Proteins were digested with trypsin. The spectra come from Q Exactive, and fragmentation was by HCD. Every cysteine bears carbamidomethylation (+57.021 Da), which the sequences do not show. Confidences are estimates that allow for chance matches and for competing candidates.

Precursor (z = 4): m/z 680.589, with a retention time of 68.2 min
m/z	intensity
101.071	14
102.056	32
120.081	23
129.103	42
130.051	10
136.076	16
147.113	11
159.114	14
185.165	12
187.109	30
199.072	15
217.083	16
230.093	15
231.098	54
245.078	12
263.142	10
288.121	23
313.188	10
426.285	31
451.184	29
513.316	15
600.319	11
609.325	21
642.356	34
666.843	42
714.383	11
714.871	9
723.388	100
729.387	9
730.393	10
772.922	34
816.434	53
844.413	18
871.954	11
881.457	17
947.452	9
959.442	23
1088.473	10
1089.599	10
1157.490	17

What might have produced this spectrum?
RLGVSESDDESVIDQSQEESLLRK (confident)

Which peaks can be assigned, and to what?
y_12++	723.388
y_14++	816.434
y_11++	666.843
y_1-H2O	129.103
y_13++	772.922
b_6	642.356
immonium E	102.056
b_4	426.285
int VS	187.109
b_9	959.442
y_10++	609.325
b_8	844.413
b_11-H2O	1157.490
int SE	217.083
b_5	513.316
int SE-H2O	199.072
int VS-CO	159.114
immonium Q	101.071
int DE	245.078
y_1	147.113
y_10-H2O++	600.319
y_15-H2O++	871.954
y_12-H2O++	714.383
b_10	1088.473
y_9	1089.599
b_7	729.387
y_12-NH3++	714.871

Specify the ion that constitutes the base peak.
m/z 723.388 represents y_12++, namely the last 12 residues (IDQSQEESLLRK), charge 2+.